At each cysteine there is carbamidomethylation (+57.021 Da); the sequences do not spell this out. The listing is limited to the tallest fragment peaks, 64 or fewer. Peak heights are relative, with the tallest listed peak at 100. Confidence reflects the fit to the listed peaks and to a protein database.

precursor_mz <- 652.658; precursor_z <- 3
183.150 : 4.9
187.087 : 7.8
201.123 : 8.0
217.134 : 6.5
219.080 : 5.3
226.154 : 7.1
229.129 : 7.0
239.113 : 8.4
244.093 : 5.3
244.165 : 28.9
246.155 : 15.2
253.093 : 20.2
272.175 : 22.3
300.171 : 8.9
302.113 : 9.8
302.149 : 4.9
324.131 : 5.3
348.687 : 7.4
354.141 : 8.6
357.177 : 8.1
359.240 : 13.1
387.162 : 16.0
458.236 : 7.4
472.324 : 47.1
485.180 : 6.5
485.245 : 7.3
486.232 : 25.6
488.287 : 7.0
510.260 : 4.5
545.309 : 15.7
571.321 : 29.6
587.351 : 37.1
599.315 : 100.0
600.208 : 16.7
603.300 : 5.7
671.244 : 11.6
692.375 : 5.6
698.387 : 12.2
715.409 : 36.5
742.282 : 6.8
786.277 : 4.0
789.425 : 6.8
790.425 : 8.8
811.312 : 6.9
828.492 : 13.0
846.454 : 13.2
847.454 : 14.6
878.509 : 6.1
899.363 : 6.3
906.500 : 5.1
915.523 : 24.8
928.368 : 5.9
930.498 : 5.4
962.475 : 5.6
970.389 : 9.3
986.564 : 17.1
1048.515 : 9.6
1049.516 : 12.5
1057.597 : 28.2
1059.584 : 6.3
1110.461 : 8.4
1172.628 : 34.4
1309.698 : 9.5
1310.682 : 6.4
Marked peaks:
y2 +AR 246.155
y3 +I 359.240
y4 +L 472.324
y5 +D 587.351
y6 +Q 715.409
y7 +L 828.492
y8 +S 915.523
y9 +A 986.564
y10 +A 1057.597
y11 +D 1172.628
y12 +H 1309.698
b2 +IW 300.171
b7 899.363
y2-NH3 229.129
y6-NH3 698.387
b10-H2O 1110.461
a2 272.175
int. HDA 324.131
int. THD 354.141
int. LQD 357.177
int. DMTH 485.180
Peptide call: IWDMTHDAASLQDLIAR
Certainty: 99%
Calculated monoisotopic mass: 1954.9571 Da; Backbone bonds with an ion: 12 of 16; Observed mass: 1954.952 Da; Order not fixed by the main ion series: I1-W2, D3-T5, A16-R17
Probably co-isolated: DRDVLPPLSDGPFGPFPK (3+, m/z 652.01): y2 244.165, b3 387.162, b4 486.232, y4 488.287, y5 545.309, b5 599.315, y6 692.375, y7 789.425, y8 846.454, b8 906.500, y10 1048.515

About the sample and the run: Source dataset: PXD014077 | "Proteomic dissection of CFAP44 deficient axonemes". The biological material was derived from Leishmania mexicana MHOM/GT/2001/U1103. Conditions of this sample: strain: MHOM/GT/2001/U1103 Cas9 T7; material: flagellar skeletons (axonemes) of promastigotes; genotype: parental (Cas9 T7); extract: detergent- and salt-insoluble flagellar skeleton fraction. The enzyme used for digestion was trypsin. MS/MS on Q Exactive, fragmentation by HCD.